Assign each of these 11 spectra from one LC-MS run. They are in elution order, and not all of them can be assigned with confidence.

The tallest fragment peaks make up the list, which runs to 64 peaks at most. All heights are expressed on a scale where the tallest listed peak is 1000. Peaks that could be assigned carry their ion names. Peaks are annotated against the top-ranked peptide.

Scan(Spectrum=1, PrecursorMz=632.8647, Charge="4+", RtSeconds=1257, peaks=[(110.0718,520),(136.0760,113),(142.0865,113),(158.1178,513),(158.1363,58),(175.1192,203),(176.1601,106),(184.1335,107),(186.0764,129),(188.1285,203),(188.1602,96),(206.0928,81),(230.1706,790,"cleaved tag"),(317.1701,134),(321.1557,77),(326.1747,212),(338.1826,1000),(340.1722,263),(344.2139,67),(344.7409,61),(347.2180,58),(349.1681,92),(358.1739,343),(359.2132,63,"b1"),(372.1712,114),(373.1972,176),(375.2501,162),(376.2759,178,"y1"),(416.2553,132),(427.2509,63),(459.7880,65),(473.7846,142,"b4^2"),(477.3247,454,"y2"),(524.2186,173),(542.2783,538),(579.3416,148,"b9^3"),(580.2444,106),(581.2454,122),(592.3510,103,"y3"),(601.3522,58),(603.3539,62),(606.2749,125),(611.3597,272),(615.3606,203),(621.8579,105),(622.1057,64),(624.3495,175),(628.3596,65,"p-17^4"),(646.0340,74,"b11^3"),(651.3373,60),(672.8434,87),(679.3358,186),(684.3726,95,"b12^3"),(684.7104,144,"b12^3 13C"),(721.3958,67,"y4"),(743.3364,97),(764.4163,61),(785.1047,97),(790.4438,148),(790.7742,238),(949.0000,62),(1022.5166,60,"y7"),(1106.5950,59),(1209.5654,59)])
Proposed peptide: (tmt)-EK(tmt)TETTK(tmt)TEAEDTK(tmt) isolated at M+1
Confidence in the match: fairly high
Lower-ranked matches: none found

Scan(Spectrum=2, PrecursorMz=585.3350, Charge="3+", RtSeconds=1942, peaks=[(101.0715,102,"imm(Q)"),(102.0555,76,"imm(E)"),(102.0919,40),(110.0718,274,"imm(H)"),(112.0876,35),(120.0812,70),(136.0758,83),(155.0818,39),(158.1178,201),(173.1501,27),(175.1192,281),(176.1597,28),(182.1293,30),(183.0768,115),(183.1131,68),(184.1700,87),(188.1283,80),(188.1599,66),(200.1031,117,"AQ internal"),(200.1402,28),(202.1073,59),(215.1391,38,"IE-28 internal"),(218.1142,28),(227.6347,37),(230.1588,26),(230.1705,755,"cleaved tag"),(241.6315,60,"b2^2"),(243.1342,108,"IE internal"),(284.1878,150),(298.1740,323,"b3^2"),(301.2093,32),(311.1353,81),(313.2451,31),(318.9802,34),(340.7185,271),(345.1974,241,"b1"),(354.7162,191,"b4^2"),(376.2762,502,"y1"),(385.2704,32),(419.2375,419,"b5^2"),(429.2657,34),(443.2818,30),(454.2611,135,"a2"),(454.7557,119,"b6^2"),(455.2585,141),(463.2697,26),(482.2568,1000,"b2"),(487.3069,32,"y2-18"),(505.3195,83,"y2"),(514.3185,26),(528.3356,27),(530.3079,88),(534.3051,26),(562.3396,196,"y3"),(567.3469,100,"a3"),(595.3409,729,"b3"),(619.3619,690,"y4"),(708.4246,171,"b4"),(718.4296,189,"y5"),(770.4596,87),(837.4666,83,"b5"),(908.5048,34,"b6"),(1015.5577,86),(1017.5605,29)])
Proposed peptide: (tmt)-DHLIEAQVGGEK(tmt)
Confidence in the match: high
Lower-ranked matches: none found

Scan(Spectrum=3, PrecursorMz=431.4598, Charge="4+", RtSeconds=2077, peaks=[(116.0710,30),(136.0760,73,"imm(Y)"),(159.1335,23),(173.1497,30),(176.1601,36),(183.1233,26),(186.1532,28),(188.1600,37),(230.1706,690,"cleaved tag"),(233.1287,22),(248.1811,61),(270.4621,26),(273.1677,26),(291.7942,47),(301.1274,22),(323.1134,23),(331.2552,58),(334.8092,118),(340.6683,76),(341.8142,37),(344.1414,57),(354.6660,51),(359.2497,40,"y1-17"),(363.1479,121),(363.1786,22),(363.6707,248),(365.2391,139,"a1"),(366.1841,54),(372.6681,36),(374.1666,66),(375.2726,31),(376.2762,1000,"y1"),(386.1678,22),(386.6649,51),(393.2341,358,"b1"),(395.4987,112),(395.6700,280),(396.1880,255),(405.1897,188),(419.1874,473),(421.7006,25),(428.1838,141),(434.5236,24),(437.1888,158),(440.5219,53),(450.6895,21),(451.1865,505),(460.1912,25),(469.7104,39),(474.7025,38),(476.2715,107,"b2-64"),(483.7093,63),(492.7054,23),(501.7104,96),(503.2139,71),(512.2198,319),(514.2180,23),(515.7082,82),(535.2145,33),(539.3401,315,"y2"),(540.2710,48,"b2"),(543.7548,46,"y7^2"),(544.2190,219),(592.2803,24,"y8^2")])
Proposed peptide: (tmt)-YM(ox)PPEEGPYK(tmt) and a calcium ion in place of two protons (+37.947 Da), position not fixed by the fragments
Confidence in the match: fairly high
Lower-ranked matches: none found

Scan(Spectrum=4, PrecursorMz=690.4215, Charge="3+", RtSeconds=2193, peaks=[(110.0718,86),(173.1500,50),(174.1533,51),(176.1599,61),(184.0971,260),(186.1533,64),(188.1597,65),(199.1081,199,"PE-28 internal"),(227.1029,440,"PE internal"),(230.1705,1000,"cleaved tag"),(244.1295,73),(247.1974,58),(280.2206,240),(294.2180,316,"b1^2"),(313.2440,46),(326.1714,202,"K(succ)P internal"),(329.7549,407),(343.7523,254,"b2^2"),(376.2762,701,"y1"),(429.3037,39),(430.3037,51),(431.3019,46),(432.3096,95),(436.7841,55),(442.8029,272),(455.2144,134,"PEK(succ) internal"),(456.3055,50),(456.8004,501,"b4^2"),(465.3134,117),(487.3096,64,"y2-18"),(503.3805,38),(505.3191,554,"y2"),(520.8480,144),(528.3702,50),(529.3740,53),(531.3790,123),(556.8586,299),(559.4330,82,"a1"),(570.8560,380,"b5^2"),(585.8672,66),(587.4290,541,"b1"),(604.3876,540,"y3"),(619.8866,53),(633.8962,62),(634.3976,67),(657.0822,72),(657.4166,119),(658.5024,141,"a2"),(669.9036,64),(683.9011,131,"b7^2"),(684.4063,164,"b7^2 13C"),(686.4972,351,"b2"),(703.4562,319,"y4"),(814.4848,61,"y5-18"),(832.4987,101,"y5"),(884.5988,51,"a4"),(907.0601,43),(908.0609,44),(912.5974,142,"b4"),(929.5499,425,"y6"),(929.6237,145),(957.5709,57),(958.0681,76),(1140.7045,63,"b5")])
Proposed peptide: (tmt)-K(tmt)VPEK(succ)PEVVEK(tmt)
Confidence in the match: fairly high
Lower-ranked matches: none found

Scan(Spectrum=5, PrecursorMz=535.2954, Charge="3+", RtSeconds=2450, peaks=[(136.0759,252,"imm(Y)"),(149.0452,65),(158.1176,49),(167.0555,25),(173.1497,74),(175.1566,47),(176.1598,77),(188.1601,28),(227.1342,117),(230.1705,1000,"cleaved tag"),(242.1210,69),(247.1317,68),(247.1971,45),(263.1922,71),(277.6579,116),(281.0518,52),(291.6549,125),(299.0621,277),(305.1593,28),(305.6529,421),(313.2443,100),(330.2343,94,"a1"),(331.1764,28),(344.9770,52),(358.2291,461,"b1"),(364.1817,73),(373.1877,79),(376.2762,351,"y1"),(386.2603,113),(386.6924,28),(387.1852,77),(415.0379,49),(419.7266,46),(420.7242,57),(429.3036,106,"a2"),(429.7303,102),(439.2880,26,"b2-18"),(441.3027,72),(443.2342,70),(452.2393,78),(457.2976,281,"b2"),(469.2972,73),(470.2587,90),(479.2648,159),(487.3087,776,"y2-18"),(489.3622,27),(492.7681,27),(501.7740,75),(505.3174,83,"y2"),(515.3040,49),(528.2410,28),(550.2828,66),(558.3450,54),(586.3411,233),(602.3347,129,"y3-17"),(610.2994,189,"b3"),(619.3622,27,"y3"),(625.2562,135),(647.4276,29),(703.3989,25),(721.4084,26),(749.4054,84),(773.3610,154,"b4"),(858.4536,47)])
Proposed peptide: (tmt)-QVEYLVNEK(tmt) plus an aluminium ion in place of three protons (+23.958 Da), site not determined
Confidence in the match: fairly high
Lower-ranked matches: none found

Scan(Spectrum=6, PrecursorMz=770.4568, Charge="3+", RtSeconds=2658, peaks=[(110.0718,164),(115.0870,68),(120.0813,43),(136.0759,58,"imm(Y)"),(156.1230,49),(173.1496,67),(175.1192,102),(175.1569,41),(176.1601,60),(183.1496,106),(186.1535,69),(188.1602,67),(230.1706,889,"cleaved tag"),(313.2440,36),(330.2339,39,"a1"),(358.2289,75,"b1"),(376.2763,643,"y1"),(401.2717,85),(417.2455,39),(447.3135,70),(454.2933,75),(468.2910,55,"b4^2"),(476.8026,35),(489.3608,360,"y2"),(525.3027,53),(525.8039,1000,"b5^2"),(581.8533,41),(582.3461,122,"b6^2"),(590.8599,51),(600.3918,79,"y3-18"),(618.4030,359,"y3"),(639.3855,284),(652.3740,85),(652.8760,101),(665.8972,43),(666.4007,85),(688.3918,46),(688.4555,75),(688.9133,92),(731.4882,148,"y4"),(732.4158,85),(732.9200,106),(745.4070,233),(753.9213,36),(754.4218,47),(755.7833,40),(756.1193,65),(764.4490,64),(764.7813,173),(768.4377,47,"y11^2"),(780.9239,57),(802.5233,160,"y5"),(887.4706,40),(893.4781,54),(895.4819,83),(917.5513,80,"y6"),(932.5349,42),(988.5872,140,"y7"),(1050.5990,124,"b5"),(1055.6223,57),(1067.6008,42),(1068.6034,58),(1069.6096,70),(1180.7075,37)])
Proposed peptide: (tmt)-QK(tmt)GYDLRADAIEIK(tmt) isolated at M+2
Confidence in the match: fairly high
Lower-ranked matches: none found

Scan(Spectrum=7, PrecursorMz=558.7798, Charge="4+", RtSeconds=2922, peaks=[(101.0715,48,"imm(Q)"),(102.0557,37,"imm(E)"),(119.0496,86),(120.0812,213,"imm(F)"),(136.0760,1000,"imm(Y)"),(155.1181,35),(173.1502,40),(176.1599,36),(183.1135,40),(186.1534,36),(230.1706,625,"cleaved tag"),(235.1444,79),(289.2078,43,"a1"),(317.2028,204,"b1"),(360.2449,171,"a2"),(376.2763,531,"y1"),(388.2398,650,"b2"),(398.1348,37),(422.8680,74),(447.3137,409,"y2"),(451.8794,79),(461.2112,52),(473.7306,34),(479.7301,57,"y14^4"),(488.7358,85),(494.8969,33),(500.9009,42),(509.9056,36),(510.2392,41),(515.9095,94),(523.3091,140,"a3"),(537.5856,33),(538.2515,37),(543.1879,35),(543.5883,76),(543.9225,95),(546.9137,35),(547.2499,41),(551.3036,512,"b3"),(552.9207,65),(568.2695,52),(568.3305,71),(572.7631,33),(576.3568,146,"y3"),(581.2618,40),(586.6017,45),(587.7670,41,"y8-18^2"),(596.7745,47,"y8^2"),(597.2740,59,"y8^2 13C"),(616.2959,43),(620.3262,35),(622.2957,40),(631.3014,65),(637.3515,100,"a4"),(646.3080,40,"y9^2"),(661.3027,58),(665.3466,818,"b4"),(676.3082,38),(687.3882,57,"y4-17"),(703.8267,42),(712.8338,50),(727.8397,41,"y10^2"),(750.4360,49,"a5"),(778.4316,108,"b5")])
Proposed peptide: (tmt)-SAYNIYVSESFQEAK(tmt) with a calcium ion in place of two protons (+37.947 Da); the site is not settled
Confidence in the match: fairly high
Lower-ranked matches: none found

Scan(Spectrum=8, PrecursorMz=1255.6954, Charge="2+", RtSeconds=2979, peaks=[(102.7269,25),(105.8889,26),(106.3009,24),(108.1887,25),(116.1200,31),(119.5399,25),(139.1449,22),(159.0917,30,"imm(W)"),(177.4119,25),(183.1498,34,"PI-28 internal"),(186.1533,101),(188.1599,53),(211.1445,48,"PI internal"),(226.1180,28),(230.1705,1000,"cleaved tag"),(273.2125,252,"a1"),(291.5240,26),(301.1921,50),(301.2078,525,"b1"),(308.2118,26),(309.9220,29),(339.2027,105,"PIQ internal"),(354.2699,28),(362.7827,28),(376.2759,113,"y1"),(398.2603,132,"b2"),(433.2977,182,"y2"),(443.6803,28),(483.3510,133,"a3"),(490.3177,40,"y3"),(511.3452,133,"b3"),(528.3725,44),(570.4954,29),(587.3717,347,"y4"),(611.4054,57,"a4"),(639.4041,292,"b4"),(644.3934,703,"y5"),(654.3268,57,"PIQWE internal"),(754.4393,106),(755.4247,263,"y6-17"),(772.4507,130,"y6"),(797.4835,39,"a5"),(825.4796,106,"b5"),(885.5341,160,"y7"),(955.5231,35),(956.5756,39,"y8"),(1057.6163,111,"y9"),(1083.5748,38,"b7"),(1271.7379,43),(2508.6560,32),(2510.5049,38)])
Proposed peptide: (tmt)-APIQWEERN(deam)VTAIQGPGGK(tmt)
Confidence in the match: fairly high
Lower-ranked matches: none found

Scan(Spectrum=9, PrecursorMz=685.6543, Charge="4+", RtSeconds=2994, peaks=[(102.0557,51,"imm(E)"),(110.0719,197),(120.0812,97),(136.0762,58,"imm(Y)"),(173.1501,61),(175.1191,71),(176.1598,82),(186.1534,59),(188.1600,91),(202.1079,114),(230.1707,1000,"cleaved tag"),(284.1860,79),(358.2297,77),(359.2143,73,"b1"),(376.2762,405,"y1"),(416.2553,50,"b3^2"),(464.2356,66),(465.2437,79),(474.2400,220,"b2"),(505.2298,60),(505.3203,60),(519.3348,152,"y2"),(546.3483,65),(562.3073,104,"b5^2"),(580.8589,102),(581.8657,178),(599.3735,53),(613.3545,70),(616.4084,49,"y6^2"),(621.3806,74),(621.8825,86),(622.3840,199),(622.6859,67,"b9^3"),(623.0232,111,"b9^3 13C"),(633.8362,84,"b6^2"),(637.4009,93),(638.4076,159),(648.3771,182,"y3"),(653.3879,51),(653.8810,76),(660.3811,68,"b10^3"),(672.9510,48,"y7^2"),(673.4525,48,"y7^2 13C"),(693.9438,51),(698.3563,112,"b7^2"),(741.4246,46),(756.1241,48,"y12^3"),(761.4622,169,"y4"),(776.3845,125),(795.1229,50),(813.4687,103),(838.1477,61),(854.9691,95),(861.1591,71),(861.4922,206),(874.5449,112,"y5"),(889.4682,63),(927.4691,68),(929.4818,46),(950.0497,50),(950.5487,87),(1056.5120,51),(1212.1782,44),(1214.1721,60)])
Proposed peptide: (tmt)-EDK(tmt)YEE(me)EIK(tmt)LLEE(me)K(tmt)
Confidence in the match: low
Lower-ranked matches: (tmt)-EDK(tmt)YEE(me)EIK(tmt)LLE(me)EK(tmt) (very low); (tmt)-EDK(tmt)YE(me)EEIK(tmt)LLEE(me)K(tmt) (very low); (tmt)-EDK(tmt)YEEE(me)IK(tmt)LLEE(me)K(tmt) (very low)

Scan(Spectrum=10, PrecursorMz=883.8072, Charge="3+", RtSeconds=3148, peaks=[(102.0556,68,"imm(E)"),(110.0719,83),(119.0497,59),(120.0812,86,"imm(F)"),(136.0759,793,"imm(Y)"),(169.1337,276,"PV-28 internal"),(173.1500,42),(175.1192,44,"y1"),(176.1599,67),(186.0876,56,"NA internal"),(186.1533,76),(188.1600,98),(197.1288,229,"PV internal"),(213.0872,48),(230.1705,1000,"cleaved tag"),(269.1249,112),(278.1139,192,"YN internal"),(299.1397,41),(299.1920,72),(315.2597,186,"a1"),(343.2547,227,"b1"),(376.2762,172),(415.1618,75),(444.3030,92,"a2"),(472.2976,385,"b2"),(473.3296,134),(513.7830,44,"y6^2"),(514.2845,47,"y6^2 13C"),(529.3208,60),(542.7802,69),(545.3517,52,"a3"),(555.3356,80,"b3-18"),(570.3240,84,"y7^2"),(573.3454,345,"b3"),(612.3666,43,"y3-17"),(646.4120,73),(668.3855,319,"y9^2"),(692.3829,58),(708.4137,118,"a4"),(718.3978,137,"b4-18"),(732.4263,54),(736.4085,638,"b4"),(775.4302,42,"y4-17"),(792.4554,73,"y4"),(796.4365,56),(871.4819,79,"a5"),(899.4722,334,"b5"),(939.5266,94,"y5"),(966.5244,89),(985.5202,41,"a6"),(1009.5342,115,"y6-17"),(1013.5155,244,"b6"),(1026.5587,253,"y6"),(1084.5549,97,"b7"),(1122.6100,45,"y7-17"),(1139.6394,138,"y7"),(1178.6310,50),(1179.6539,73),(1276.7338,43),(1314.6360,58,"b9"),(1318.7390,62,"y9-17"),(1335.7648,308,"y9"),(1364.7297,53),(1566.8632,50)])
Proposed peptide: (tmt)-LETYYNATEPVISFYD(-h2o)K(tmt)R
Confidence in the match: fairly high
Lower-ranked matches: none found

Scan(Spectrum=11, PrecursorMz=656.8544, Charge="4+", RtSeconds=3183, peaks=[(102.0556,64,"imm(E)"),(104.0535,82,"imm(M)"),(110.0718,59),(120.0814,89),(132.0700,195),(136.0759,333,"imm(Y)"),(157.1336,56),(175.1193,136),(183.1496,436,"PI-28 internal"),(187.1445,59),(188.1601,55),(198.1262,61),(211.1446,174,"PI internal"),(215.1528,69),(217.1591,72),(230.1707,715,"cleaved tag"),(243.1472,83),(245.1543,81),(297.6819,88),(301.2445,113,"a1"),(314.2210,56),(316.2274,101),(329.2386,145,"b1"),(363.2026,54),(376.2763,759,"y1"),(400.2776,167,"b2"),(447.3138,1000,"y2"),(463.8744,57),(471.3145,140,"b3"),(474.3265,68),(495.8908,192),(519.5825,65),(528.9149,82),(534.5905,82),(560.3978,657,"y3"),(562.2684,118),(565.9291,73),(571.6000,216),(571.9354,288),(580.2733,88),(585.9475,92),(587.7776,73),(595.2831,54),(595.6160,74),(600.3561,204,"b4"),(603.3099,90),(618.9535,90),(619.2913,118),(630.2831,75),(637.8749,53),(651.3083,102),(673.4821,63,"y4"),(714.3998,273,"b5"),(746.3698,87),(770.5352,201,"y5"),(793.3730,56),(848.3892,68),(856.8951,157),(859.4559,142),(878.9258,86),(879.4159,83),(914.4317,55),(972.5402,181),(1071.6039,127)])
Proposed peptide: (tmt)-VAAENMYGVGEPVQAAPIIAK(tmt) and a potassium ion in place of a proton (+37.956 Da), position not fixed by the fragments
Confidence in the match: fairly high
Lower-ranked matches: none found

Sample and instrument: Sample from Mus musculus. Recorded for this sample: strain: C57BL/6 background; material: tibialis anterior muscle; health: mixed: healthy and Duchenne muscular dystrophy models; time: 80 weeks of age; multiplexed genotypes: wild type, mdx, mdx52 (3 mice each); fraction: IEF fraction 57. Proteolysis: trypsin. The mass spectrometer used was Q Exactive, with HCD as the fragmentation method.